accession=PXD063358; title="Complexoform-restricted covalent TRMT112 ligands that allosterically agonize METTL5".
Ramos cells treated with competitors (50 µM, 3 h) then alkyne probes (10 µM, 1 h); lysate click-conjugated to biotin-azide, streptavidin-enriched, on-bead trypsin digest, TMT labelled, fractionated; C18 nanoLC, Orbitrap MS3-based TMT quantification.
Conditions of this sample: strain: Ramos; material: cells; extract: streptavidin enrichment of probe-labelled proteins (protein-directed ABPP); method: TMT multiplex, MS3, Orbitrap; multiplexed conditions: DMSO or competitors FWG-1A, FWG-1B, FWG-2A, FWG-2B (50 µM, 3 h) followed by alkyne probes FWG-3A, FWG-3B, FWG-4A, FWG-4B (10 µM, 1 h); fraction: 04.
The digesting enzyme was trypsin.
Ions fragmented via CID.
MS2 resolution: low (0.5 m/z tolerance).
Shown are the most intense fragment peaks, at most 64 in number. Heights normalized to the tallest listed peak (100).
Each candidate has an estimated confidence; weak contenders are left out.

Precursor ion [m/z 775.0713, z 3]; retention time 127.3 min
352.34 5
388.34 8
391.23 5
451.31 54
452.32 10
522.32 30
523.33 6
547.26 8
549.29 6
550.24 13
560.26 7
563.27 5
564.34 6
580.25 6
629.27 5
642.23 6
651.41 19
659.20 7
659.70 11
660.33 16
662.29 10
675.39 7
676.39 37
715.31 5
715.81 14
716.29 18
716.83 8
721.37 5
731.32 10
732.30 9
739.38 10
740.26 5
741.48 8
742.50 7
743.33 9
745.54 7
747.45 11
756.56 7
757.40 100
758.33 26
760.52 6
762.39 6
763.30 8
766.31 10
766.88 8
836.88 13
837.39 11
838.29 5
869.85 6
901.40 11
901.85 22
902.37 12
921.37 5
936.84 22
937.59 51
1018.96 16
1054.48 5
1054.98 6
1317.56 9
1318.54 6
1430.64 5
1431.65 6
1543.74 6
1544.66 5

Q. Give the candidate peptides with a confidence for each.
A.
1. LTGEEVNSC(+57.02)VEVLLEEAK(+304.21) (very strong, 99%)

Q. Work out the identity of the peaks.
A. 451.31 (y1); 452.32 (y1 isotope); 522.32 (y2); 523.33 (y2 isotope); 629.27 (b6); 651.41 (y3); 659.70 (b12 2+); 715.31 (a7); 716.29 (b13 2+); 743.33 (b7); 747.45 (y10 2+); 762.39 (y4-H2O); 836.88 (b15 2+); 901.85 (b16 2+); 936.84 (b17 2+); 1054.98 (y16 2+); 1317.56 (b12); 1318.54 (b12 isotope); 1430.64 (b13); 1543.74 (b14); 1544.66 (b14 isotope)

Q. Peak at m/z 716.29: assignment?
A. m/z 716.29 corresponds to b13 2+, i.e. the first 13 residues (LTGEEVNSCVEVL), charge 2+.